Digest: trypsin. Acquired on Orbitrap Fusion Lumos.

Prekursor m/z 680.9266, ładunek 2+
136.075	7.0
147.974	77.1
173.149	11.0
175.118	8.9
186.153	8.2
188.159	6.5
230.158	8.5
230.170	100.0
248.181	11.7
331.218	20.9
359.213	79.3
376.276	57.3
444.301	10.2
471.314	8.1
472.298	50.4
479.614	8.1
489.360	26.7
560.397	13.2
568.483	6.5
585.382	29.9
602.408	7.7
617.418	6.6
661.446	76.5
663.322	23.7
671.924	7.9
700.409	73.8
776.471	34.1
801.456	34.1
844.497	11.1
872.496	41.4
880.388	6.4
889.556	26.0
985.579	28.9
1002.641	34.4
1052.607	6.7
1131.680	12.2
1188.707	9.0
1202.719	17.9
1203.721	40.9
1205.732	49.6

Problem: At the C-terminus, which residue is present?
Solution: That is lysine (K).

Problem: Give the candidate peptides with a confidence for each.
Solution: (+229.16)-EILDTALK(+229.16)
Assignment confidence: 0.99

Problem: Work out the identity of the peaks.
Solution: 376.276: y1; 489.360: y2; 560.397: y3; 661.446: y4; 776.471: y5; 889.556: y6; 1002.641: y7; 359.213: b1; 472.298: b2; 585.382: b3; 700.409: b4; 801.456: b5; 872.496: b6; 985.579: b7; 331.218: a1; 444.301: a2; 844.497: a6; 671.924: precursor-H2O++; 230.170: intact tag